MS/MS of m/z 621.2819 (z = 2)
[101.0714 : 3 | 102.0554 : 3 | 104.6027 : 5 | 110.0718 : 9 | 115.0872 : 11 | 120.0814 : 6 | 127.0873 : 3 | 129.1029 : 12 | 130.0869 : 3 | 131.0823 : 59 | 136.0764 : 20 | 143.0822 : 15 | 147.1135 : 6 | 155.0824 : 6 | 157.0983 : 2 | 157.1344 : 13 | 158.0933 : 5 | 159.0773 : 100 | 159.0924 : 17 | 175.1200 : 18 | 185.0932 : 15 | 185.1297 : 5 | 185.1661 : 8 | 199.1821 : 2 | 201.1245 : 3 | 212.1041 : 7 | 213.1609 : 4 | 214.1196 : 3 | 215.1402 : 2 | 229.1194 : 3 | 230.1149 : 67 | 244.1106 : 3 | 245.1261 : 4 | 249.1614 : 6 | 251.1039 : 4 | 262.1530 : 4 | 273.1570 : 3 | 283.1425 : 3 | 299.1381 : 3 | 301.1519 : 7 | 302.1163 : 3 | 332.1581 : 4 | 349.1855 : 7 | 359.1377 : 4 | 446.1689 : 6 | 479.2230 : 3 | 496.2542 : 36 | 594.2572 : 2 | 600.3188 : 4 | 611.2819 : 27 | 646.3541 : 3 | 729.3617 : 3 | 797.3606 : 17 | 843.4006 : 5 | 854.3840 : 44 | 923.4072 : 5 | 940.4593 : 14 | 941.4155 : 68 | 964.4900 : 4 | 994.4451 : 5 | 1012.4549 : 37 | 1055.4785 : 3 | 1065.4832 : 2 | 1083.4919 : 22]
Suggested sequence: SAAASGWDFSSR [0.99]
Molecular formula: C53H76N16O19
Precursor error: +1.6 ppm
Matched intensity: 78%
Bond coverage: 10 of 11
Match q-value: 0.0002
Precursor neutral mass: 1240.549 Da
Ion assignments:
[101.0714 : 3 = ? | 102.0554 : 3 = ? | 104.6027 : 5 = ? | 110.0718 : 9 = ? | 115.0872 : 11 = internal-AA-CO | 120.0814 : 6 = Imm-F | 127.0873 : 3 = ? | 129.1029 : 12 = ? | 130.0869 : 3 = ? | 131.0823 : 59 = a2 | 136.0764 : 20 = ? | 143.0822 : 15 = internal-AA | 147.1135 : 6 = ? | 155.0824 : 6 = ? | 157.0983 : 2 = ? | 157.1344 : 13 = ? | 158.0933 : 5 = y1-NH3 | 159.0773 : 100 = b2 | 159.0924 : 17 = Imm-W | 175.1200 : 18 = y1 | 185.0932 : 15 = ? | 185.1297 : 5 = ? | 185.1661 : 8 = ? | 199.1821 : 2 = ? | 201.1245 : 3 = ? | 212.1041 : 7 = b3-H2O | 213.1609 : 4 = ? | 214.1196 : 3 = internal-AAA | 215.1402 : 2 = ? | 229.1194 : 3 = ? | 230.1149 : 67 = b3 | 244.1106 : 3 = internal-GW | 245.1261 : 4 = y2-NH3 | 249.1614 : 6 = ? | 251.1039 : 4 = ? | 262.1530 : 4 = y2 | 273.1570 : 3 = a4 | 283.1425 : 3 = b4-H2O | 299.1381 : 3 = ? | 301.1519 : 7 = b4 | 302.1163 : 3 = internal-WD | 332.1581 : 4 = y3-NH3 | 349.1855 : 7 = y3 | 359.1377 : 4 = internal-GWD | 446.1689 : 6 = internal-SGWD | 479.2230 : 3 = y4-NH3 | 496.2542 : 36 = y4 | 594.2572 : 2 = y5-NH3 | 600.3188 : 4 = ? | 611.2819 : 27 = y5 | 646.3541 : 3 = ? | 729.3617 : 3 = ? | 797.3606 : 17 = y6 | 843.4006 : 5 = ? | 854.3840 : 44 = y7 | 923.4072 : 5 = y8-H2O | 940.4593 : 14 = ? | 941.4155 : 68 = y8 | 964.4900 : 4 = ? | 994.4451 : 5 = y9-H2O | 1012.4549 : 37 = y9 | 1055.4785 : 3 = ? | 1065.4832 : 2 = y10-H2O | 1083.4919 : 22 = y10]

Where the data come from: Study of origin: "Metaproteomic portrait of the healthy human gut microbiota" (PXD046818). Sample conditions: organism: human gut metagenome; material: feces; clinical group: healthy. For digestion, trypsin was used. MS instrument: orbitrap | fragmentation: HCD.